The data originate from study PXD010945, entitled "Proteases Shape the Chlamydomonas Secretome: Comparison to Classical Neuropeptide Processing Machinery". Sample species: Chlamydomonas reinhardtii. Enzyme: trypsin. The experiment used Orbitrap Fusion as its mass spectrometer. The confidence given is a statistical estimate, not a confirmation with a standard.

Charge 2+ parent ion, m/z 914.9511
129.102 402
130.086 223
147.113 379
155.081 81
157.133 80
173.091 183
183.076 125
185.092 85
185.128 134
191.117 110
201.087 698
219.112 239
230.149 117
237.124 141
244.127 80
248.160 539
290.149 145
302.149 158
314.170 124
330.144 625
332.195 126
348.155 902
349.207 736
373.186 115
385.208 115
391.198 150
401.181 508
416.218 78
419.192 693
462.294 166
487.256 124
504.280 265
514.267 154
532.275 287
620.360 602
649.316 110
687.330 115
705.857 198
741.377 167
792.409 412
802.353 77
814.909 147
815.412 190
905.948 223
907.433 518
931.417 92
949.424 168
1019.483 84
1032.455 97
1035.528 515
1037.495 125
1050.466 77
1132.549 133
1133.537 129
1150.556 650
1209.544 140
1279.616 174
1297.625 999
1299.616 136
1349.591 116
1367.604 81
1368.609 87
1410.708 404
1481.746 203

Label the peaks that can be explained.
y1+ +K 147.113, y2+ +T 248.160, y3+ +T 349.207, y4+ +I 462.294, y6+ +GT 620.360, y8+ +GD 792.409, y9+ +D 907.433, y10+ +K 1035.528, y11+ +D 1150.556, y12+ +F 1297.625, y12++ 649.316, y13+ +L 1410.708, y13++ 705.857, y14+ +A 1481.746, y14++ 741.377, y15++ +F 814.909, b2+ +EA 201.087, b3+ +F 348.155, b4+ +A 419.192, b5+ +L 532.275, b9+ 1037.495, b11+ +GD 1209.544, b13+ +GT 1367.604, y1-H2O+ 129.102, y1-NH3+ 130.086, y2-H2O+ 230.149, y11-H2O+ 1132.549, y11-NH3+ 1133.537, y12-H2O+ 1279.616, b2-H2O+ 183.076, b3-H2O+ 330.144, b4-H2O+ 401.181, b5-H2O+ 514.267, b9-H2O+ 1019.483, b13-H2O+ 1349.591, a2+ 173.091, a4+ 391.198, a5+ 504.280, parent-H2O++ 905.948, internal AL-CO 157.133, internal AL 185.128, internal AF-CO 191.117, internal AF 219.112, internal DK 244.127, internal AFA 290.149, internal FAL 332.195, y15++ isotope 815.412, b13+ isotope 1368.609

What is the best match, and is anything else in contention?
EAFALFDKDGDGTITTK (99%)